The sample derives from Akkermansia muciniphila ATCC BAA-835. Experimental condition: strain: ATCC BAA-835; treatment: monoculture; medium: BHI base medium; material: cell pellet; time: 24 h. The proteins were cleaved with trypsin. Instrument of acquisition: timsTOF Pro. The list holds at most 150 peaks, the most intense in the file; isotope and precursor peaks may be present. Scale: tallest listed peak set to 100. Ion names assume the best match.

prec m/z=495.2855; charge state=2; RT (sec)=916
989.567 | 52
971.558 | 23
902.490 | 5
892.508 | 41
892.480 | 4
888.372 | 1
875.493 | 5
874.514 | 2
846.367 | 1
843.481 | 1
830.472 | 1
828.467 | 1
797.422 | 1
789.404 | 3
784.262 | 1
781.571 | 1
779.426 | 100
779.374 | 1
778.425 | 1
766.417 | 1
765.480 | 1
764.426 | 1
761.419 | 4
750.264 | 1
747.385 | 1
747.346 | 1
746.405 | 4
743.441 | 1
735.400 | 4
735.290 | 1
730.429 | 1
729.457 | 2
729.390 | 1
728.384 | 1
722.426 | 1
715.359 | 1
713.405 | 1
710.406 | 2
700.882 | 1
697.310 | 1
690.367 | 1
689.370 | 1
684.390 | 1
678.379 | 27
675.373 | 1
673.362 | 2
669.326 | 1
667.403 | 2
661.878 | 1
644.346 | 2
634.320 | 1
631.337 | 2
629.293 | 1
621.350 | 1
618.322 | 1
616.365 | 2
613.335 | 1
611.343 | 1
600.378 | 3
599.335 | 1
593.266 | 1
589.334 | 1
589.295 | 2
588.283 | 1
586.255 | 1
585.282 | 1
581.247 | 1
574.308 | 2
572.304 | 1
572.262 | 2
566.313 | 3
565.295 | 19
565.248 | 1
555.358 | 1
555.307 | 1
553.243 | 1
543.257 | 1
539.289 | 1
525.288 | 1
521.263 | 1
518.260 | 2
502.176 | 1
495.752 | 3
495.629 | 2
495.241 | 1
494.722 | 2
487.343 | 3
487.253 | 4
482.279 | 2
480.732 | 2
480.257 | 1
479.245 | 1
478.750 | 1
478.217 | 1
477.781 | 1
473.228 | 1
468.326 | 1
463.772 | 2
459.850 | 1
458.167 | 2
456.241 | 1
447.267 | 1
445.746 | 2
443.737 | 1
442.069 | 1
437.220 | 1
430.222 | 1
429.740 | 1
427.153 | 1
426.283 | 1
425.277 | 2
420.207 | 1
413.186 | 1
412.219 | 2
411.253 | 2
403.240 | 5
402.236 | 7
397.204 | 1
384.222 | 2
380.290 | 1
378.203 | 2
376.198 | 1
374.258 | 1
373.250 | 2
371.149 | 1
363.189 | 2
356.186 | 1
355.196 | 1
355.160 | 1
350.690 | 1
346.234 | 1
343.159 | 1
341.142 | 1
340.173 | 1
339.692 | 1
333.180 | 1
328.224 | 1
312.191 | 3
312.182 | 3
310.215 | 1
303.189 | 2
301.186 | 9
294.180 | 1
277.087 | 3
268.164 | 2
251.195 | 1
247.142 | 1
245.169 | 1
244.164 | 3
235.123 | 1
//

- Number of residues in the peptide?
  The peptide is 9 residues long.

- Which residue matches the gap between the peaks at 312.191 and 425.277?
  The distance between the peaks is 113.086, which fits the residue mass of leucine or isoleucine (L/I), 113.084.

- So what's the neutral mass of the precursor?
  A neutral mass of 988.556 Da follows from (m/z − 1.00728) × 2.

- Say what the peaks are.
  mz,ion
779.426,y7
989.567,prec
892.508,y8
678.379,y6
565.295,y5
301.186,y3
402.236,y4
875.493,y8-NH3
761.419,y7-H2O
746.405,b7
312.191,b3
244.164,y2
384.222,y4-H2O
425.277,b4
378.203,int. TLY
294.180,b3-H2O
328.224,int. LTL
479.245,int. TLYT
426.283,b4 isotope
339.692,y6^2+

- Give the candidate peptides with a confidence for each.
    PLTLYTGPK (99%)

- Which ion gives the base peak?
  The annotation at m/z 779.426 is y7, which stands for the last 7 residues (TLYTGPK), charge 1+.

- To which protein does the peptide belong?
  Citrate synthase (Amuc_1572, B2ULK6), residues 361 to 369.

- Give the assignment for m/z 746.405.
  m/z 746.405 is identified as b7, representing the first 7 residues (PLTLYTG), charge 1+.

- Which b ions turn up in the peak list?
  b3, b4 and b7.